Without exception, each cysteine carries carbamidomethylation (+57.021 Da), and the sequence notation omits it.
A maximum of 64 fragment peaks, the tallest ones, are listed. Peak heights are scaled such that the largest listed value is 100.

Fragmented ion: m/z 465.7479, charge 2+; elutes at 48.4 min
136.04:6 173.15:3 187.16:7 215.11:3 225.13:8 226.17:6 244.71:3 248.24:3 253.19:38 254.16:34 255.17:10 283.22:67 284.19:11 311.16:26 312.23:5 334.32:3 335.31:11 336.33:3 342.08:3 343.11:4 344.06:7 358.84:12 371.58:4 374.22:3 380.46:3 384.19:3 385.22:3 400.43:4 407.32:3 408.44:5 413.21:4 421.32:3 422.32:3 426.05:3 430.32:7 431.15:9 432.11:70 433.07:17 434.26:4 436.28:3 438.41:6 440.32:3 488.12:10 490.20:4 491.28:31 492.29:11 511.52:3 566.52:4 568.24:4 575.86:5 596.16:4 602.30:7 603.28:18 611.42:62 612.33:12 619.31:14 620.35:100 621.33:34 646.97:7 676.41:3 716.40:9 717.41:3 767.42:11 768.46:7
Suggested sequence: YFEGVSPK(+4.03)
Probability correct: 99%
Lower-ranked matches: none
Share of listed intensity explained: 42% | Cleavages seen: 5 of 7 | Protein's organism: Homo sapiens | Residues the ladder does not order: G4-V5, P7-K8
Peak annotations: 248.24 is y2; 283.22 is a2; 311.16 is b2; 335.31 is y3; 440.32 is b3; 491.28 is y5; 492.29 is y5 isotope; 568.24 is a5; 602.30 is y6-H2O; 603.28 is y6-NH3; 620.35 is y6; 621.33 is y6 isotope; 767.42 is y7; 768.46 is y7 isotope

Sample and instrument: Organism(s): Homo sapiens. Sample conditions: strain: RPE-1; material: cell lysate; extract: GFP nanotrap immunoprecipitation; silac channels: GFP (light), GFP-SNX3 (medium), GFP-SNX12 (heavy). The protease used was trypsin. The measurements used LTQ Orbitrap Velos as the mass spectrometer and CID for fragmentation. Fragment masses are of low resolution, good to about 0.5 m/z.